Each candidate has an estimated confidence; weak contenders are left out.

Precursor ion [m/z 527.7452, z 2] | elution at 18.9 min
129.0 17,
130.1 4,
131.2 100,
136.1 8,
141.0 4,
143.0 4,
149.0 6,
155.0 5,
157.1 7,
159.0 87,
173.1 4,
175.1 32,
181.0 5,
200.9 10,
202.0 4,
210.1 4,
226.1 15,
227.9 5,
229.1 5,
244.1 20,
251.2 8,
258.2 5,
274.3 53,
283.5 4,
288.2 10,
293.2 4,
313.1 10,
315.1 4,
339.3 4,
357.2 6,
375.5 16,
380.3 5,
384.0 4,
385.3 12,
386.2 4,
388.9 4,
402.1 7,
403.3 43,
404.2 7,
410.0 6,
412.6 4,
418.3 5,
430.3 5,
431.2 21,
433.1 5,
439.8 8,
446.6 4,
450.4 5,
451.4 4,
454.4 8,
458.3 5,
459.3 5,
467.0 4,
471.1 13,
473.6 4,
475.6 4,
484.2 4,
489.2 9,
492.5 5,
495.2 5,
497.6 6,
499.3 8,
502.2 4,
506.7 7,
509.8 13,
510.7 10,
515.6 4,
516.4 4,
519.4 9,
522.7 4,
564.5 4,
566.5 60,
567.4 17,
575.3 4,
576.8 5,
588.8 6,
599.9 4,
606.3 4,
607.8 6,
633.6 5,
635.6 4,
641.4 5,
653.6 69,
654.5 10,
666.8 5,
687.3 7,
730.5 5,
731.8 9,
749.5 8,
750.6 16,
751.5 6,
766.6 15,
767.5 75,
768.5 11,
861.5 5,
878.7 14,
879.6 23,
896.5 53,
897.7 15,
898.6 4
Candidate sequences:
1) SAENSYEVR: 99%
Formula: C43H67N13O18
Monoisotopic mass: 1053.4727 Da
Backbone bonds with an ion: 7 of 8
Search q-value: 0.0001
Precursor neutral mass: 1053.476 Da
Peak assignments: 175.1 -> y1 | 274.3 -> y2 | 403.3 -> y3 | 566.5 -> y4 | 653.6 -> y5 | 767.5 -> y6 | 896.5 -> y7 | 159.0 -> b2 | 288.2 -> b3 | 402.1 -> b4 | 489.2 -> b5 | 749.5 -> y6-H2O | 375.5 -> y6-H2O++ | 131.2 -> a2 | 385.3 -> b4-NH3 or y3-H2O | 136.1 -> imm(Y) | 404.2 -> y3 M+1 | 567.4 -> y4 M+1 | 654.5 -> y5 M+1 | 768.5 -> y6 M+1 | 897.7 -> y7 M+1

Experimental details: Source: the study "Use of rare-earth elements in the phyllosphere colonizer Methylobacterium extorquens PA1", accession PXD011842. The sample analysed here came from Methylorubrum extorquens PA1. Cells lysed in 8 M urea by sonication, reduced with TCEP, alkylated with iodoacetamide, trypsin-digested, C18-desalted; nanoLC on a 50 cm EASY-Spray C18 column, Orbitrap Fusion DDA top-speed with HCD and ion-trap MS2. Recorded for this sample: strain: PA1; material: bacterial cells. Enzyme: trypsin. Instrument and fragmentation method: Orbitrap Fusion, HCD. MS2 resolution: low (0.5 m/z tolerance).